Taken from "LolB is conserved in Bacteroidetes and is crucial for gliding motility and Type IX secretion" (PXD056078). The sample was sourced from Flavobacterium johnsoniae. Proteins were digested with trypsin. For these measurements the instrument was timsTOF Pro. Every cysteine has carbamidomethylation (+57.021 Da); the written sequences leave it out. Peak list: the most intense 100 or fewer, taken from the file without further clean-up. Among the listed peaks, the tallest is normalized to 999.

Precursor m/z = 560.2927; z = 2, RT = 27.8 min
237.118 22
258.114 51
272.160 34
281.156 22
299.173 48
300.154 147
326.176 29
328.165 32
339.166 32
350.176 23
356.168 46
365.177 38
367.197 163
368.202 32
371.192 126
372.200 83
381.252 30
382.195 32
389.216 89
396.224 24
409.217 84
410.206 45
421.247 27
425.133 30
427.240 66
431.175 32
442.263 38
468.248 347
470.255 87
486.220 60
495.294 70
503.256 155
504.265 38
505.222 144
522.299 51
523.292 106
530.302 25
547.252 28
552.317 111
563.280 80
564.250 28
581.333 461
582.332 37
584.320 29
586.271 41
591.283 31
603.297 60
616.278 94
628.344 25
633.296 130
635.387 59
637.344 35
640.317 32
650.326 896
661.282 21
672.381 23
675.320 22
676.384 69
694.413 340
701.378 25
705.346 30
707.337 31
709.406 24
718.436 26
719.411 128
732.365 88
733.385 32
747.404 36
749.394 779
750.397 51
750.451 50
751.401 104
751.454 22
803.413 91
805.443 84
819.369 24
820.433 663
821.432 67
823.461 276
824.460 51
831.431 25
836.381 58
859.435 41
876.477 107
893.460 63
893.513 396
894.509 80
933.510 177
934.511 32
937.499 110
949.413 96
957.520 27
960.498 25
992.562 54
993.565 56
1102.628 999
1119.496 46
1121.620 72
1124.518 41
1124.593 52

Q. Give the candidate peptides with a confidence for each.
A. GELAVFNNQK (confident, 99%)

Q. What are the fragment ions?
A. 272.160 a3+, 300.154 b3+, 371.192 b4+, 389.216 y3+, 442.263 a5+, 470.255 b5+, 503.256 y4+, 633.296 y5-NH3+, 650.326 y5+, 732.365 y6-NH3+, 749.394 y6+, 750.397 y6+ iso1, 803.413 y7-NH3+, 820.433 y7+, 821.432 y7+ iso1, 933.510 y8+, 934.511 y8+ iso1

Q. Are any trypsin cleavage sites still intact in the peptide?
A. Zero.

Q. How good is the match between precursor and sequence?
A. The error is -1.0 ppm relative to the theoretical m/z of 560.2933.

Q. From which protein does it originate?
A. Molybdate transport system ATP-binding protein (SAMN05444388_10432, A0A1M5M387), residues 28 to 37; number of other genes with the same peptide: 1.

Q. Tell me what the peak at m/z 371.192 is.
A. Peak at m/z 371.192, assigned b4+: the first 4 residues (GELA), charge 1+.